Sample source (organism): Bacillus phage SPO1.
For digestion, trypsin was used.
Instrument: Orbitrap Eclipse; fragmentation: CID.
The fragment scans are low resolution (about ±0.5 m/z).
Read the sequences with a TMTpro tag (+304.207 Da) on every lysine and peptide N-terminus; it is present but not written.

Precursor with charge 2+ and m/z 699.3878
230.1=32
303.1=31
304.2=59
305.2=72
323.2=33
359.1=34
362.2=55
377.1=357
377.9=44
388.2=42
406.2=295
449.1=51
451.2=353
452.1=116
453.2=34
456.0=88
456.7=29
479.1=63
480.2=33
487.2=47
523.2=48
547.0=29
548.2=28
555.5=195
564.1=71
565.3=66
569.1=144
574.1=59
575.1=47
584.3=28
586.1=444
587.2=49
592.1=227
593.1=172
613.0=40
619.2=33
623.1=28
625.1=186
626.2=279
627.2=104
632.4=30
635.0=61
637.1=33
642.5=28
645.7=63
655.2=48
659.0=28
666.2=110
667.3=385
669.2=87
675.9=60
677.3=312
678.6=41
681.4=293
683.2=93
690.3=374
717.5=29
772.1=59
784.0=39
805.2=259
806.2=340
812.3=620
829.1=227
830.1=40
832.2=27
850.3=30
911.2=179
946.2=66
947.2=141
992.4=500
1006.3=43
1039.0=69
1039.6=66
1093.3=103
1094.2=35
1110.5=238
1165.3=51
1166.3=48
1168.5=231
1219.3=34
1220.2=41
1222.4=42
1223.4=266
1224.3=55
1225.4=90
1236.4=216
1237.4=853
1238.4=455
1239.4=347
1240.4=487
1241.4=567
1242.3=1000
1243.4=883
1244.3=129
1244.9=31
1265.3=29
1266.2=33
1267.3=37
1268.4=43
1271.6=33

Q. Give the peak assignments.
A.
y3 +AIR: 359.1
y4 +Q: 487.2
y5 +V: 586.1
y8 +GGE: 829.1
y9 +Y: 992.4
b1 +T: 406.2
b2 +Y: 569.1
b3 +G: 626.2
b4 +G: 683.2
b5 +E: 812.3
b6 +V: 911.2
b7 +Q: 1039.6
b8 +A: 1110.5
b9 +I: 1223.4
parent-H2O^2: 690.3
y5 M+1: 587.2
b3 M+1: 627.2
y8 M+1: 830.1
b9 M+1: 1224.3

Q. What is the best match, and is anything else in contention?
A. {"TYGGEVQAIR": "99%"}

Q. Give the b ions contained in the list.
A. b1, b2, b3, b4, b5, b6, b7, b8 and b9.

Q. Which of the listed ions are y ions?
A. y3, y4, y5, y8 and y9.

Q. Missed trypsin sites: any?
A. Zero.

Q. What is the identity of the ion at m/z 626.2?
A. The ion b3 gives the peak at m/z 626.2; it corresponds to the first 3 residues (TYG), charge 1+.